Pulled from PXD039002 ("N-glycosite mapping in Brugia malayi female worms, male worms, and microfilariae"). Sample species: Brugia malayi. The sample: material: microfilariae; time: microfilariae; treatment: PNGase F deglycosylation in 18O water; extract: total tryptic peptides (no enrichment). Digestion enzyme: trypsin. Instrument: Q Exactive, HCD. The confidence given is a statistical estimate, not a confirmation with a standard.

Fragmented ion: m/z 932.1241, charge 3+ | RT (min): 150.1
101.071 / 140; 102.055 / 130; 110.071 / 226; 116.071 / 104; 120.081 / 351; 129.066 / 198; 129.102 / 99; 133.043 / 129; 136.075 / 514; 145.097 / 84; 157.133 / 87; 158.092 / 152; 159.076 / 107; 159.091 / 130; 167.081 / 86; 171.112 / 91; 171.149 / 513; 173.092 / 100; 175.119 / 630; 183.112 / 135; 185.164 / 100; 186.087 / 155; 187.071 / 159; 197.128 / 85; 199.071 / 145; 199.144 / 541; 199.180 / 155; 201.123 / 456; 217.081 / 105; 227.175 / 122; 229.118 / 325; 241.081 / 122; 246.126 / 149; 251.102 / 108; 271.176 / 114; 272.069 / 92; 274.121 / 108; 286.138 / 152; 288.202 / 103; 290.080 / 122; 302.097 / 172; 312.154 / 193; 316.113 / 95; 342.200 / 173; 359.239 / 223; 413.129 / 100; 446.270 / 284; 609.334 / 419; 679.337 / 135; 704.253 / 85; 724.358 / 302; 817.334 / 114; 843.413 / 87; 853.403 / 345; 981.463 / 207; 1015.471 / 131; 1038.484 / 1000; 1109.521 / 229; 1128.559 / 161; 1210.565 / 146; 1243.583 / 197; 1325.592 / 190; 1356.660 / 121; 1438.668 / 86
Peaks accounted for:
175.119 y1 +R
288.202 y2 +I
359.239 y3 +A
446.270 y4 +S
609.334 y5 +Y
724.358 y6 +D
853.403 y7 +E
981.463 y8 +Q
1038.484 y9 +G
1109.521 y10 +A
1210.565 y11 +T
1325.592 y12 +D
1438.668 y13 +L
199.144 b2 +VV
1015.471 b9
1128.559 b10 +I
1243.583 b11 +D
1356.660 b12 +I
158.092 y1-NH3
271.176 y2-NH3
171.149 a2
129.066 internal AG
145.097 internal TA-CO
159.076 internal SA
173.092 internal TA
186.087 internal GQ
187.071 internal GE
199.071 internal DT-H2O
199.180 internal LI-CO
201.123 internal LD-CO
217.081 internal DT
227.175 internal LI
229.118 internal LD
246.126 internal C(+57.02)L-CO
251.102 internal YS
272.069 internal EC(+57.02)-H2O
274.121 internal C(+57.02)L
286.138 internal LDG
290.080 internal EC(+57.02)
302.097 internal DGE
316.113 internal GEE
342.200 internal LID
101.071 Q immonium
102.055 E immonium
133.043 C(cam) immonium
136.075 Y immonium
Best match: VVLDGEEC(+57.02)LIDILDTAGQEDYSAIR (confidence 99%)
Elemental formula: C119H192N30O45S
Calculated mass: 2793.3379 Da
Bond coverage: 17 of 24
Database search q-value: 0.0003
From protein: small monomeric GTPase (Bma-ral-1, A0A7I4KLU1)
Position in protein: 134-158